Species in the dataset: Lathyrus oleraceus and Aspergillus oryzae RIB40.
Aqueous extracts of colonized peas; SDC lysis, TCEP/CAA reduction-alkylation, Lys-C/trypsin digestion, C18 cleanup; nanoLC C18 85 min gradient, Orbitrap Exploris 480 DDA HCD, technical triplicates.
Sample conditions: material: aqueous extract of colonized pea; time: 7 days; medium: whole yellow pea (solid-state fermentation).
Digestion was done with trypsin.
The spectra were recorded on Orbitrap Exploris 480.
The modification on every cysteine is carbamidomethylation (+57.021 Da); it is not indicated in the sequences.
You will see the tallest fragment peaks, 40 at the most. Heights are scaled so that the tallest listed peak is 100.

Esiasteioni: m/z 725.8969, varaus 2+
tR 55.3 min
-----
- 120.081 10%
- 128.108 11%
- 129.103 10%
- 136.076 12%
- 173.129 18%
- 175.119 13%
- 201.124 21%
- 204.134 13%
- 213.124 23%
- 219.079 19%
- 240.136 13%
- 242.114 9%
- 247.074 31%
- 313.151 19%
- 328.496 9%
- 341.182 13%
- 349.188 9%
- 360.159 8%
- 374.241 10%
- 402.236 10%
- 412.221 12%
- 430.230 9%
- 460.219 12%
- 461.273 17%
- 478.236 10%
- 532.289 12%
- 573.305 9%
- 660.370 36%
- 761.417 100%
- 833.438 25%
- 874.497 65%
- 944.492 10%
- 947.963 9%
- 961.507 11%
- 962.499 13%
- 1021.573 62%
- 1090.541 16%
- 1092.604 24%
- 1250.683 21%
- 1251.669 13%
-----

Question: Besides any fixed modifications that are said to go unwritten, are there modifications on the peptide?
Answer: Modifications to report: none.

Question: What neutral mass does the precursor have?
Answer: The expression (m/z − 1.00728) × 2 evaluates to 1449.779 Da.

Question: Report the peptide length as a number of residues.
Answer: The peptide is 16 residues long.

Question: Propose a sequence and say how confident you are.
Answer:
  VTGTAFITGAASGIGK 0.99

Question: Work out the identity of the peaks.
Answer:
120.081	immonium F
129.103	y1-H2O
173.129	a2
201.124	b2
204.134	y2
240.136	b3-H2O
341.182	b4-H2O
374.241	y4
402.236	a5
412.221	b5-H2O
430.230	b5
461.273	y5
660.370	y8
761.417	y9
874.497	y10
1021.573	y11
1092.604	y12
1250.683	y14

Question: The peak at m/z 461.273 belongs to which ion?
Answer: The signal at m/z 461.273 is annotated y5: the last 5 residues (SGIGK), charge 1+.

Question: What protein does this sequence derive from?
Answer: DNA, SC012 (AO090012000166, Q2UDH9, Aspergillus oryzae), residues 5 to 20.